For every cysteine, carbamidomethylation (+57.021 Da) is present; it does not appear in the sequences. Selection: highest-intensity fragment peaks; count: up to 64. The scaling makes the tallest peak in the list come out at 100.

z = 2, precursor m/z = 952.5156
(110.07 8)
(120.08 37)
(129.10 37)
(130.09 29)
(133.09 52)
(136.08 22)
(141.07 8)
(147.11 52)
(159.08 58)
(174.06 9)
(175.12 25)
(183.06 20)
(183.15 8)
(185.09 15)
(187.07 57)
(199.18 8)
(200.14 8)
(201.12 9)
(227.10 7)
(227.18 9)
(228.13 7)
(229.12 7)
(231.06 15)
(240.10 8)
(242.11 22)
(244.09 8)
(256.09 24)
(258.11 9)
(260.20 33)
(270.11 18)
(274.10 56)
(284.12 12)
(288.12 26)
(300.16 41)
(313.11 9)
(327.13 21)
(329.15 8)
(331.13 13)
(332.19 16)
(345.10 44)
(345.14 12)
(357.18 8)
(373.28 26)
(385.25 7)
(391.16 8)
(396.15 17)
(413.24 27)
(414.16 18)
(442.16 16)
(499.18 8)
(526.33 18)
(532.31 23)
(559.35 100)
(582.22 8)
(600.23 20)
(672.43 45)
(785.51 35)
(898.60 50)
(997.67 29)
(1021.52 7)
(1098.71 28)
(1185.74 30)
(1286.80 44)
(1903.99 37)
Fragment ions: 147.11 [y1 +K], 260.20 [y2 +L], 373.28 [y3 +L], 559.35 [y5 +GE], 672.43 [y6 +I], 785.51 [y7 +L], 898.60 [y8 +L], 997.67 [y9 +V], 1098.71 [y10 +T], 1185.74 [y11 +S], 1286.80 [y12 +T], 187.07 [b2 +DA], 288.12 [b3 +T], 345.14 [b4 +G], 129.10 [y1-H2O], 130.09 [y1-NH3], 270.11 [b3-H2O], 327.13 [b4-H2O], 442.16 [b5-H2O], 499.18 [b6-H2O], 600.23 [b7-H2O], 159.08 [a2], 199.18 [int(LL-CO)], 201.12 [int(TV)], 227.18 [int(LL)], 256.09 [int(TGD-H2O)], 274.10 [int(TGD)], 300.16 [int(IGE)], 331.13 [int(TGDG)], 413.24 [int(LIGE)]
What it could be:
* DATGDGTTSTVLLIGELLK (99%)
Modified residues: none
Precursor error: +0.9 ppm
Share of listed intensity explained: 64%
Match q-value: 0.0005
Neutral mass: 1903.017 Da
Specificity: one end was not made by the enzyme

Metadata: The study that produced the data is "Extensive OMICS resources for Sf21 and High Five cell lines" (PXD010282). Organisms in this study: Spodoptera frugiperda and Trichoplusia ni. Recorded for this sample: strain: Sf21; material: cells; extract: tryptic peptides, high pH reversed-phase prefractionated; method: MaxQuant Andromeda peak list, HCD FTMS. The protein sample was treated with trypsin for digestion. Multiply charged fragments may be listed at their singly charged m/z, since the data were charge-deconvoluted.